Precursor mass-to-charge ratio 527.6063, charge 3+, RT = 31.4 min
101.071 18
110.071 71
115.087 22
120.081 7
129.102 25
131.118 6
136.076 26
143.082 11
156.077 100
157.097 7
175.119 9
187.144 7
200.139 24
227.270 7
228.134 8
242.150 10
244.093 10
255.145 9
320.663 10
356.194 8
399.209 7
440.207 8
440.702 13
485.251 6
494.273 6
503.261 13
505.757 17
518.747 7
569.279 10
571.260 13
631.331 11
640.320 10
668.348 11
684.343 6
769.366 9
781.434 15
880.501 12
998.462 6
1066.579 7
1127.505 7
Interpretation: NLILEENALGDHSR
Assignment confidence: very strong
Chemical formula: C66H109N21O24
Error: +1.0 ppm
Explained intensity: 28%
Cleavages seen: 7 of 13
Neutral mass: 1579.797 Da
Residues the ladder does not order: N1-L2, E6-A8, G10-D11, H12-S13
Matched peaks: 110.071 (immonium H); 200.139 (a2); 571.260 (y5); 242.150 (internal ALG); 175.119 (y1); 356.194 (internal NALG); 228.134 (b2); 399.209 (y3); 1127.505 (y10); 684.343 (y6); 998.462 (y9)

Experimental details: Digestion enzyme: trypsin. Spectra were acquired by HCD fragmentation.